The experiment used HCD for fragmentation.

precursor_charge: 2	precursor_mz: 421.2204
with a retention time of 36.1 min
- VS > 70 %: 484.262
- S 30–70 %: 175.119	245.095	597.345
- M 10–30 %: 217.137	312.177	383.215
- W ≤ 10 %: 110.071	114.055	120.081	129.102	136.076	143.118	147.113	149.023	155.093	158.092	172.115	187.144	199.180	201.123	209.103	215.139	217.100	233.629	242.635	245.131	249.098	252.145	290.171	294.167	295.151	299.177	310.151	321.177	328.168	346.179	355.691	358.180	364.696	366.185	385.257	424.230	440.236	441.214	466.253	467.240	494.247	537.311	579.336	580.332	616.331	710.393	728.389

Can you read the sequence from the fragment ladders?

Precursor: m/z 421.2204; charge: 2+; neutral mass: 840.426 Da.

The y series is read from the C-terminus and starts from water plus a proton (19.018):
y1 175.119: +156.101 = R
y2 312.177: +137.058 = H
y3 383.215: +71.038 = A
y4 484.262: +101.047 = T
y5 597.345: +113.083 = L/I
y6 728.389: +131.044 = M
Going from the last y ion to the whole peptide (MH+): 113.04 = A with the terminal +42.01

b-ion ladder, read starting at the N-terminus, from a single proton (1.007):
b1 114.055: +113.048 = A with the terminal +42.01
b2 245.095: +131.040 = M
b3 358.180: +113.085 = L/I

matched_peptide = [Acetyl]-AMLTAHR; calculated_mass = 840.428 Da. The masses do not tell L from I, so that choice is not read from the ladders.

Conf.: 0.99
Labelled peaks: 484.26 y4 | 597.35 y5 | 175.12 y1 | 245.10 b2 | 383.22 y3 | 217.14 internal ML-CO | 312.18 y2 | 579.34 y5-H2O | 299.18 y5++ | 110.07 immonium H | 728.39 y6 | 245.13 internal ML | 467.24 y4-NH3 | 358.18 b3 | 466.25 y4-H2O | 215.14 internal LT | 233.63 y4-H2O++ | 441.21 b4-H2O | 355.69 y6-H2O++ | 364.70 y6++ | 242.64 y4++ | 295.15 y2-NH3 | 158.09 y1-NH3 | 328.17 internal MLT-H2O | 209.10 internal AH | 310.15 internal TAH | 294.17 y2-H2O | 366.19 y3-NH3 | 114.06 b1 | 187.14 internal LT-CO | 290.17 y5-H2O++ | 217.10 a2 | 346.18 internal MLT